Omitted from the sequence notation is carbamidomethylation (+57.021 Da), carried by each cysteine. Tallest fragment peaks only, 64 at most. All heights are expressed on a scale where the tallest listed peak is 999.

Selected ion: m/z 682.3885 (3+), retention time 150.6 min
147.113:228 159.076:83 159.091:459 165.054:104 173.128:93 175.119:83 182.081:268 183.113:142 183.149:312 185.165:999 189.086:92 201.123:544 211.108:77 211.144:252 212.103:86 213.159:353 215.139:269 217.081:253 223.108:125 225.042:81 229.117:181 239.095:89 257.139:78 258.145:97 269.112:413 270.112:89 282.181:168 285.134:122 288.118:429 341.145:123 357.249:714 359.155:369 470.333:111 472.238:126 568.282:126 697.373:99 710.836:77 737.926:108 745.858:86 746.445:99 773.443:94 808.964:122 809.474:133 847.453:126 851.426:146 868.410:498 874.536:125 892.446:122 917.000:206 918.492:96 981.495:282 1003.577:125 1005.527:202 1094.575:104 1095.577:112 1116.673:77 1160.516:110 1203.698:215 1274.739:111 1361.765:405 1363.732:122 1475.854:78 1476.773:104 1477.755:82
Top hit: VLSEAAISASLEKFEIPLK (firm)
PTMs: none
Calculated mass: 2044.1456 Da
Mass error: -0.9 ppm
Bond coverage: 14 of 18
Measured neutral mass: 2044.144 Da
Order not shown by the fragments: V1-L2, S3-E4, F14-E15, P17-L18
Annotation: 147.11: y1, 185.17: a2, 213.16: b2, 282.18: b3-H2O, 288.12: int. SEA, 357.25: y3, 359.16: int. SEAA, 470.33: y4, 737.93: y13++, 746.45: y6, 773.44: y14++, 808.96: y15++, 874.54: y7, 917.00: y17++, 1003.58: y8, 1116.67: y9, 1203.70: y10, 1274.74: y11, 1361.77: y12

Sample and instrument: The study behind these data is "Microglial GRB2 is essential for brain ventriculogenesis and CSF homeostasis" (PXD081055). The sample under study is from Mus musculus. Sample details: material: whole brain; genotype: wild type (Grb2 fl/fl control). Digestion was done with trypsin. The measurements used Q Exactive Plus as the mass spectrometer and HCD for fragmentation.